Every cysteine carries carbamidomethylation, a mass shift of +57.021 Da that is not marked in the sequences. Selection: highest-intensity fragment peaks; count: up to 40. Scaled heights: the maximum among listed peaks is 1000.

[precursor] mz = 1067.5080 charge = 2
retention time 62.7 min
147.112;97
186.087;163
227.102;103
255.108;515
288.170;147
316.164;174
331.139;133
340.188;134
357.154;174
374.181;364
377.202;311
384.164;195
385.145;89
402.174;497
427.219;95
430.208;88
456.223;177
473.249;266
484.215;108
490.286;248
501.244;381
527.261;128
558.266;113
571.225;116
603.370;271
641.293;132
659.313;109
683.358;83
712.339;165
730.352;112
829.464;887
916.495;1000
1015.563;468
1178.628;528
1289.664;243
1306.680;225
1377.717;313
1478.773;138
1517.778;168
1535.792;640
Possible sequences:
1. ANS[Phospho]FVGTAQYVSPELLTEK	0.99
Observed mass: 2133.001 Da
Order taken from the database: A1-N2, S3-V5, P13-E14, T17-E18
What each peak is: 916.495 -> y8, 829.464 -> y7, 1535.792 -> y14, 1178.628 -> y10, 255.108 -> b3-H3PO4, 402.174 -> b4-H3PO4, 1015.563 -> y9, 501.244 -> b5-H3PO4, 1377.717 -> y12, 377.202 -> y3, 603.370 -> y5, 490.286 -> y4, 1289.664 -> y11-NH3, 1306.680 -> y11, 1517.778 -> y14-H2O, 186.087 -> b2, 1478.773 -> y13, 340.188 -> PEL internal, 558.266 -> b6-H3PO4, 730.352 -> b8-H3PO4, 659.313 -> b7-H3PO4, 227.102 -> PE internal, 147.112 -> y1, 427.219 -> SPEL internal, 683.358 -> PELLTE internal

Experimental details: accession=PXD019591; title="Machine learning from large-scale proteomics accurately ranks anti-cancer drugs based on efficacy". Organism(s): Homo sapiens. The sample: material: cancer cell line. The sample was digested using trypsin. The spectra were recorded on Q Exactive Plus.